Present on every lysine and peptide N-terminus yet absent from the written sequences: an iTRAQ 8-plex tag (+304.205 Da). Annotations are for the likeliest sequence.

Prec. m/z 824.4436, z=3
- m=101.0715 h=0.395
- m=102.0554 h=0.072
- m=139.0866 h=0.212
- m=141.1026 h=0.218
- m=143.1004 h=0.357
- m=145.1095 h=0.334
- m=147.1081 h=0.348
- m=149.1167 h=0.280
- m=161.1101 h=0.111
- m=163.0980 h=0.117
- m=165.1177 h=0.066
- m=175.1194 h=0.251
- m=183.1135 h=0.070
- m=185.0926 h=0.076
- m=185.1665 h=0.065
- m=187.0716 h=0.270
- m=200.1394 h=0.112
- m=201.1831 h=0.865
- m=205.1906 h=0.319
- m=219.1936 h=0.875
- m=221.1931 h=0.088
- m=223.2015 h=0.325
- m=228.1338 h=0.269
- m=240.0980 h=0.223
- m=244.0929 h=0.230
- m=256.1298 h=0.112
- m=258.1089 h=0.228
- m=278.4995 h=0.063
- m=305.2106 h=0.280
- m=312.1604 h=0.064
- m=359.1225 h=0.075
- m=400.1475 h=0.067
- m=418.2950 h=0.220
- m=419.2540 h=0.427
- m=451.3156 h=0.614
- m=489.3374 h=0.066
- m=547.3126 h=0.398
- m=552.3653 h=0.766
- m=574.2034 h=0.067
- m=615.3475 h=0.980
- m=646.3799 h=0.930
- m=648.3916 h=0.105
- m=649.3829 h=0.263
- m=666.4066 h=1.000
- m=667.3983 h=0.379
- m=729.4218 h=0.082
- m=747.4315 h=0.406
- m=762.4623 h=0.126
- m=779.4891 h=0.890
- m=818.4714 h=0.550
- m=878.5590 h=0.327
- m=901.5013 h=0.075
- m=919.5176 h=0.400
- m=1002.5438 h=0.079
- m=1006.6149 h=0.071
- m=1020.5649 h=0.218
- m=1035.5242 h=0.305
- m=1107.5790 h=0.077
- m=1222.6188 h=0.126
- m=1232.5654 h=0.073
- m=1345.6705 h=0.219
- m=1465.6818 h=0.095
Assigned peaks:
| m/z | ion |
|---|---|
| 451.3156 | y1 +K |
| 552.3653 | y2 +T |
| 666.4066 | y3 +N |
| 779.4891 | y4 +I |
| 878.5590 | y5 +V |
| 1006.6149 | y6 +Q |
| 419.2540 | b1 +N |
| 547.3126 | b2 +Q |
| 646.3799 | b3 +V |
| 747.4315 | b4 +T |
| 818.4714 | b5 +A |
| 919.5176 | b6 +T |
| 1020.5649 | b7 +T |
| 1107.5790 | b8 +S |
| 1222.6188 | b9 +D |
| 648.3916 | y3-H2O |
| 649.3829 | y3-NH3 |
| 762.4623 | y4-NH3 |
| 729.4218 | b4-H2O |
| 901.5013 | b6-H2O |
| 1002.5438 | b7-H2O |
| 187.0716 | GE internal |
| 200.1394 | QV-CO internal |
| 228.1338 | QV internal |
| 240.0980 | EQ-H2O internal |
| 244.0929 | GGE internal |
| 258.1089 | EQ internal |
| 101.0715 | Imm-Q |
| 102.0554 | Imm-E |
| 305.2106 | cleaved tag |
Possible peptides: {"NQVTATTSDGGEQVINTK": "99%"}
Mods: only the fixed ones
Formula: C89[13C]14H175N29[15N]2O38
Calculated mass: 2470.3125 Da
Matched intensity: 56%
Cleavages seen: 15 of 17
Precursor neutral mass: 2470.309 Da
Order not shown by the fragments: G10-E12

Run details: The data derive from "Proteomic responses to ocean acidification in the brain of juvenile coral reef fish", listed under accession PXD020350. Species: Acanthochromis polyacanthus. The sample: material: whole brain; time: juvenile, 5 weeks old; extract: protein, tryptic peptides, SCX fractionated; mixed channels: control and elevated CO2 (short-term, long-term, inter-generational) for sensitive and tolerant parental phenotypes. Protein digestion was performed with trypsin. MS used: Q Exactive HF.